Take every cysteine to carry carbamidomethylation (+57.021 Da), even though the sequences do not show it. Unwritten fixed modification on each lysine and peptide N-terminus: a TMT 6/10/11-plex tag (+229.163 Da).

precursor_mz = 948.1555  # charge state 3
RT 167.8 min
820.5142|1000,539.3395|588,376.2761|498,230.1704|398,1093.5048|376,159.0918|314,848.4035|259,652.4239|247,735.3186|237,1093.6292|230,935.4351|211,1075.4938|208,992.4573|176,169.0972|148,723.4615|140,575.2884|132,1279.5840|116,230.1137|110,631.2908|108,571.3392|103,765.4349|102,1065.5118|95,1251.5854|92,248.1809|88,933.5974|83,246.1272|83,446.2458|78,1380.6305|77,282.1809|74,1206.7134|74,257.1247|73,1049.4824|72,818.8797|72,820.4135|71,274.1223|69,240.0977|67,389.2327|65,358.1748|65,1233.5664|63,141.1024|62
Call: SEECLSGTWTQQICLPAIYK (prob. 99%)
Calculated mass: 2841.4447 Da
Precursor error: -0.0 ppm
Matched intensity: 90%
Cleavages seen: 17 of 19
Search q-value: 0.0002
From protein: Hepatocyte growth factor receptor (MET, P08581)
Protein positions: 548-567
Species: Homo sapiens
Precursor neutral mass: 2841.445 Da
Annotated peaks: 820.5142 = y5, 539.3395 = y2, 376.2761 = y1, 230.1704 = tag ion, 1093.5048 = b8, 159.0918 = W immonium, 848.4035 = b5, 652.4239 = y3, 735.3186 = b4, 1093.6292 = y7, 935.4351 = b6, 1075.4938 = b8-H2O, 992.4573 = b7, 169.0972 = int(PA), 723.4615 = y4, 575.2884 = b3, 1279.5840 = b9, 230.1137 = int(TQ), 1065.5118 = a8, 1251.5854 = a9, 933.5974 = y6, 246.1272 = int(CL-CO), 446.2458 = b2, 1380.6305 = b10, 282.1809 = int(LPA), 1206.7134 = y8, 257.1247 = int(QQ), 820.4135 = a5, 274.1223 = int(CL), 358.1748 = int(TQQ), 141.1024 = int(PA-CO)

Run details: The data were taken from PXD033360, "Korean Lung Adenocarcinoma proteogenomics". Taxonomy: Homo sapiens. Recorded for this sample: material: lung tissue; clinical group: never-smoker lung adenocarcinoma without EGFR or ALK alteration; extract: tryptic peptides, high-pH reversed-phase fraction, global proteome; fraction: 4. Enzymatic digestion was performed using trypsin. Setup: Q Exactive, HCD.